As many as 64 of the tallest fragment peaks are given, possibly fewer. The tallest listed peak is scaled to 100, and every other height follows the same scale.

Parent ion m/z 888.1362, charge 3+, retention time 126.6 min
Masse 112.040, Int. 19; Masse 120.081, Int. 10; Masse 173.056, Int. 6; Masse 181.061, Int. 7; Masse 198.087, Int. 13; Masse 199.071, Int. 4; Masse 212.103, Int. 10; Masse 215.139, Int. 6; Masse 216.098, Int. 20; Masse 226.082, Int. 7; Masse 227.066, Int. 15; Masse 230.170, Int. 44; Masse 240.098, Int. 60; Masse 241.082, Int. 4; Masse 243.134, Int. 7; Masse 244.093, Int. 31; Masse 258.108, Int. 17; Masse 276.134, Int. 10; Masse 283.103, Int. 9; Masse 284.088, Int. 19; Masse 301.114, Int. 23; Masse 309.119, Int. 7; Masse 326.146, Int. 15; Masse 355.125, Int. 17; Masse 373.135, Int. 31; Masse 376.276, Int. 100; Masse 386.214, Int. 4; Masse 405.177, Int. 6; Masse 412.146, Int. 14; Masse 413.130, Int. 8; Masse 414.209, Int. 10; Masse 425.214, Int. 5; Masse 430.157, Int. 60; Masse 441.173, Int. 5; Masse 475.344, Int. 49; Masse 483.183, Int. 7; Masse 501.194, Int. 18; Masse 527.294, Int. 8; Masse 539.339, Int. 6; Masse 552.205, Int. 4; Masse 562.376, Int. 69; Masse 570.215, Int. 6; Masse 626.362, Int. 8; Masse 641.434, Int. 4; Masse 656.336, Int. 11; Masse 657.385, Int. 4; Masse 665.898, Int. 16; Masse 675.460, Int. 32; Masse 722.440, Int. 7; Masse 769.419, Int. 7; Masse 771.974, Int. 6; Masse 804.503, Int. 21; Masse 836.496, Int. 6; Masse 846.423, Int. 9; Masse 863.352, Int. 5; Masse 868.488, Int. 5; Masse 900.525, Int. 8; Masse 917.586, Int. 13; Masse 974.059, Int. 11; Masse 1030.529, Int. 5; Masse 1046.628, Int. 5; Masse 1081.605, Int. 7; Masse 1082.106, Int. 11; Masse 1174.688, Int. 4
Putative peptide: [Acetyl]-SQDGASQFQEVIRQELELSVK[TMT6plex] (firm, 99%)
Modifications: acetylation on the N-terminus and a TMT 6/10/11-plex tag on K21 | Formula: C112[13C]4H189N30[15N]O40 | Monoisotopic mass: 2661.3813 Da | Precursor error: +2.1 ppm | Explained intensity: 81% | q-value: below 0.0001 | From protein: UTP--glucose-1-phosphate uridylyltransferase (UGP2, Q16851) | Measured neutral mass: 2661.387 Da | Residues the ladder does not order: S1-Q2, S6-Q7
Labelled peaks: 376.276 y1; 562.376 y3; 240.098 b2-H2O; 430.157 b4; 475.344 y2; 230.170 cleaved tag; 675.460 y4; 373.135 b3; 244.093 internal QD; 301.114 internal QDG; 804.503 y5; 216.098 internal SQ; 501.194 b5; 355.125 b3-H2O; 258.108 b2; 665.898 y9++; 412.146 b4-H2O; 917.586 y6; 198.087 internal SQ-H2O; 974.059 y14++; 1082.106 y16++ 13C; 414.209 internal RQE; 120.081 imm. F; 276.134 internal QF; 900.525 y13++; 413.130 b4-NH3; 527.294 internal IRQE; 722.440 y10++; 243.134 internal EL; 1081.605 y16++; 483.183 b5-H2O; 771.974 y11++; 173.056 internal DG; 215.139 internal EL-CO; 836.496 y12++; 405.177 internal FQE; 570.215 b6-H2O; 863.352 b8; 1046.628 y7; 241.082 b2-NH3; 1174.688 y8; 657.385 y9-NH3++

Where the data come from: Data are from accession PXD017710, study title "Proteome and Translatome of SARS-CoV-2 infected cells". Sample source (organism): Homo sapiens. The sample: run type: fraction series; material: cells; fraction: 3. The sample was digested using trypsin. Setup: Q Exactive HF, HCD.